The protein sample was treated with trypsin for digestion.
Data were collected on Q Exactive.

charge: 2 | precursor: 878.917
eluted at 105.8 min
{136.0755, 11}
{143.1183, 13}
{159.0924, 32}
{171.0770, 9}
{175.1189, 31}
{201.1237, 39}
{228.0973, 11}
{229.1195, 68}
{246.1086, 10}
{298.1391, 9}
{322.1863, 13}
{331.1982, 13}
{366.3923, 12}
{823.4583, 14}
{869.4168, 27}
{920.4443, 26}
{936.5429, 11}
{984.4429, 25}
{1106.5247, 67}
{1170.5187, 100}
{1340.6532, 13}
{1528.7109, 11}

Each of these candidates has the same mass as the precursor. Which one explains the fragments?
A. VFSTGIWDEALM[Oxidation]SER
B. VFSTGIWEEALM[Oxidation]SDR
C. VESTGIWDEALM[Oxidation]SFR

Choice C (VESTGIWDEALM[Oxidation]SFR).

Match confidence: very high
Identified fragments: y9 (1170.5187), b2 (229.1195), y9-CH4SO (1106.5247), a2 (201.1237), immonium W (159.0924), y1 (175.1189), y7 (869.4168), y8-CH4SO (920.4443), y8 (984.4429), y2 (322.1863), STG-H2O internal (228.0973), y13 (1528.7109), STG internal (246.1086), b3-H2O (298.1391)